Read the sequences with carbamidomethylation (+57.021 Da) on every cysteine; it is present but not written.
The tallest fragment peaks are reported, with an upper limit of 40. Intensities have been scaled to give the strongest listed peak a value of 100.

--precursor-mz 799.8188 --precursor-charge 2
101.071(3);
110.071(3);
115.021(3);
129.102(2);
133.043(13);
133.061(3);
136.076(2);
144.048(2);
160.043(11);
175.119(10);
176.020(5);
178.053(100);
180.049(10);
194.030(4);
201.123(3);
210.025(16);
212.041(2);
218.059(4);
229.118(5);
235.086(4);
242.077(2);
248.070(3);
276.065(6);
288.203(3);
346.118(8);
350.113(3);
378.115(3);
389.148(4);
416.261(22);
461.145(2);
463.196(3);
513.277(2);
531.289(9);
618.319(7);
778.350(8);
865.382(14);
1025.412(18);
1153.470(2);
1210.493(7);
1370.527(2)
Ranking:
  IDCGQCSCSN[Deamidated]GALR [secure, 99%]
Elemental formula: C59H99N21O25S3 | Explained intensity: 42% | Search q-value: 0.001 | Neutral mass: 1597.623 Da | Stretches of unproven order: I1-D2, G11-A12
Assigned peaks:
immonium Q	101.071
immonium C(cam)	133.043
y1	175.119
a2	201.123
b2	229.118
y2	288.203
int CGQ	346.118
b3	389.148
y4	416.261
int DCGQ	461.145
y5	531.289
y6	618.319
y7	778.350
y8	865.382
y9	1025.412
y10	1153.470
y11	1210.493
y12	1370.527

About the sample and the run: Sample species: Macrostomum lignano. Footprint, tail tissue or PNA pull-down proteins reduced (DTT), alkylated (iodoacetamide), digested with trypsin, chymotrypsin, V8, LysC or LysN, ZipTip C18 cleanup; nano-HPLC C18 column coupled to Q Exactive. Sample details: strain: DV1; material: adhesive footprints. The proteins were cleaved with trypsin. MS instrument: Q Exactive | fragmentation: HCD.